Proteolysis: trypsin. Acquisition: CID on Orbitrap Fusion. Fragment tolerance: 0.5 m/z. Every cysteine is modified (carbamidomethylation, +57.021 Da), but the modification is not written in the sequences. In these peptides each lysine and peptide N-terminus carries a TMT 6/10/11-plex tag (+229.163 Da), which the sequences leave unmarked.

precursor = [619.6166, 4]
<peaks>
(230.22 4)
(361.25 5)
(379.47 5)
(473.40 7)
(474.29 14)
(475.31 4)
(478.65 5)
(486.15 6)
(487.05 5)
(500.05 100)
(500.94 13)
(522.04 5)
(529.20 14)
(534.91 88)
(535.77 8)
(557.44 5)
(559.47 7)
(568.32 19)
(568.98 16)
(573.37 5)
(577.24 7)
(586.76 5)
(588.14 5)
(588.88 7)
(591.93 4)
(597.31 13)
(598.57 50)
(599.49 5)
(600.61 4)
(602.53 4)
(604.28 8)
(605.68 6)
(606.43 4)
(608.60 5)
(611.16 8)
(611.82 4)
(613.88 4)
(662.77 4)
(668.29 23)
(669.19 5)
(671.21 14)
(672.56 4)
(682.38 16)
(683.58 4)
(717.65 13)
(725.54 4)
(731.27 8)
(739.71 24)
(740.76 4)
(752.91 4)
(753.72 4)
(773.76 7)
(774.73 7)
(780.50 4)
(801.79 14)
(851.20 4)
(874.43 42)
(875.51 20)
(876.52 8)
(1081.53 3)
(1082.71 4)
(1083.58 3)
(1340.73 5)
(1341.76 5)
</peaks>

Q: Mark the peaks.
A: b1 (361.25) | y2 (473.40) | b2 (474.29) | b2 isotope (475.31) | y5²⁺ (500.05) | y11³⁺ (534.91) | b9²⁺ (557.44) | y6²⁺ (568.32) | y15³⁺ (668.29) | b11²⁺ (671.21) | b4 (672.56) | y8²⁺ (682.38) | y9²⁺ (717.65) | b12²⁺ (739.71) | y10²⁺ (752.91) | y11²⁺ (801.79) | b6 (874.43) | b6 isotope (875.51) | b11 (1340.73) | b11 isotope (1341.76)

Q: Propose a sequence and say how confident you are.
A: MIPTSDPAANLHPAKPK
Match confidence: high, 99%